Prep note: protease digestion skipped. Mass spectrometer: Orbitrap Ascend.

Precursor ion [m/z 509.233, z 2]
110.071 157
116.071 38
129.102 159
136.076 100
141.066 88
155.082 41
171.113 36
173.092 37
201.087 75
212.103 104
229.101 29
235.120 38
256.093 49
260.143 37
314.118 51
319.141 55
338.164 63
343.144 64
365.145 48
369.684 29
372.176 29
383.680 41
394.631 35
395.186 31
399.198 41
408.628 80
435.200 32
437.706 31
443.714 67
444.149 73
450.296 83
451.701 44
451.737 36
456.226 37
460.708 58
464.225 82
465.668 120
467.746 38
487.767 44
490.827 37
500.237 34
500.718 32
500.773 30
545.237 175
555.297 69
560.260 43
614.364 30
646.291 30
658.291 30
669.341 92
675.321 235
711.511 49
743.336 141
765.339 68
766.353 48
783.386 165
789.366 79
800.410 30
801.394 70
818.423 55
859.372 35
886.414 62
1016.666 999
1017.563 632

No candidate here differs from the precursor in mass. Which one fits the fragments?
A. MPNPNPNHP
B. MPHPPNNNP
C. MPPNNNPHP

A, that is, MPNPNPNHP.

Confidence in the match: 99%
Matched peaks: 110.071 is immonium H, 116.071 is y1, 229.101 is b2, 235.120 is y2-H2O, 338.164 is y6^2+, 343.144 is b3, 395.186 is y7^2+, 435.200 is y8-NH3^2+, 443.714 is y8^2+, 451.701 is b8^2+, 464.225 is y4, 500.718 is prec-NH3^2+, 560.260 is int PNPNH, 658.291 is y6-NH3, 675.321 is y6, 765.339 is b7, 789.366 is y7, 886.414 is y8